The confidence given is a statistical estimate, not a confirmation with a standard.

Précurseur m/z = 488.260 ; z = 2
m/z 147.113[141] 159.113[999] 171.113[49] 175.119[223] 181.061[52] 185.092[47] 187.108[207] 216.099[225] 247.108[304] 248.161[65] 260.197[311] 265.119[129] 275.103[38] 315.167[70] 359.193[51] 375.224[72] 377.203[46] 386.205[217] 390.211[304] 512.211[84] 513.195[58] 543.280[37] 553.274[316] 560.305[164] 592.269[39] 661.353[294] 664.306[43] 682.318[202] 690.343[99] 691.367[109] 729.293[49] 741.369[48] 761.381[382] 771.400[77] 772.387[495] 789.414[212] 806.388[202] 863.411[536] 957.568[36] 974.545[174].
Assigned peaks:
y(1) +K: 147.113
y(2) +L: 260.197
y(3) +D: 375.224
y(5) +GQ: 560.305
y(6) +T: 661.353
y(7) +Q: 789.414
b(2) +SV: 187.108
b(3) +Q: 315.167
y(5)-NH3: 543.280
y(7)-H2O: 771.400
y(7)-NH3: 772.387
y(7)-H2O^2+: 386.205
a(2): 159.113
Proposed peptide: SVQTGQDLK [99%]
Modified residues: none | Formula: C40H70N12O16 | Calculated mass: 974.5033 Da | Share of listed intensity explained: 46% | Bond coverage: 6 of 8 | Source protein: Translation initiation factor eIF2B subunit alpha (Eif2b1, Q99LC8) | Protein positions: 259-267 | Measured neutral mass: 974.505 Da | Residues whose order the peaks leave open: S1-V2, G5-Q6

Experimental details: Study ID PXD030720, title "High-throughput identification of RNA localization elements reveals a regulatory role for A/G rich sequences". The biological source of the sample is Mus musculus. The sample was digested using trypsin. Run on Q Exactive HF. Fragment peaks have been charge-reduced to 1+ wherever their charge could be determined.